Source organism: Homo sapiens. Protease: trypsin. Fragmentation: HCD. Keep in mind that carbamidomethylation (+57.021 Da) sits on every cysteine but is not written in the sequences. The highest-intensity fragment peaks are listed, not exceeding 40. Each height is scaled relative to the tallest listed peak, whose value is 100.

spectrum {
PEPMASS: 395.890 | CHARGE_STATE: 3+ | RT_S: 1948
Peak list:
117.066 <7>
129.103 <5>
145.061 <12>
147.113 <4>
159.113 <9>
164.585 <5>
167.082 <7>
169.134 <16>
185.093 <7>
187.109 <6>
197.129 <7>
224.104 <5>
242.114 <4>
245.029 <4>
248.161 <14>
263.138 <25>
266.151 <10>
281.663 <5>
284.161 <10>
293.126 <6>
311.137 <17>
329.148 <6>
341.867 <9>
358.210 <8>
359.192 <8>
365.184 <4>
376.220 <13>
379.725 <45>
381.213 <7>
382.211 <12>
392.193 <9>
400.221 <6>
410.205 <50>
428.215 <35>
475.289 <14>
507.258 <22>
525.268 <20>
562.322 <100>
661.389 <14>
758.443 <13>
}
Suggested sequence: SGPSVPVSVQTK - 99%
Molecular formula: C51H88N14O18
Explained intensity: 87%
Source protein: WW domain-binding protein 11 (WBP11, Q9Y2W2)
Protein positions: 615-626
Measured neutral mass: 1184.648 Da
Fragment ions:
* 117.066 = a2
* 129.103 = y1-18
* 145.061 = b2
* 147.113 = y1
* 159.113 = internal-SV-28
* 167.082 = internal-PS-18
* 169.134 = internal-VP-28
* 185.093 = internal-PS
* 187.109 = internal-SV
* 197.129 = internal-VP
* 224.104 = b3-18
* 242.114 = b3
* 248.161 = y2
* 266.151 = internal-PSV-18
* 281.663 = y5^2+
* 284.161 = internal-PSV
* 311.137 = b4-18
* 329.148 = b4
* 358.210 = y3-18
* 359.192 = y3-17
* 376.220 = y3
* 379.725 = y7^2+
* 381.213 = internal-PSVP
* 400.221 = a5
* 410.205 = b5-18
* 428.215 = b5
* 475.289 = y4
* 507.258 = b6-18
* 525.268 = b6
* 562.322 = y5
* 661.389 = y6
* 758.443 = y7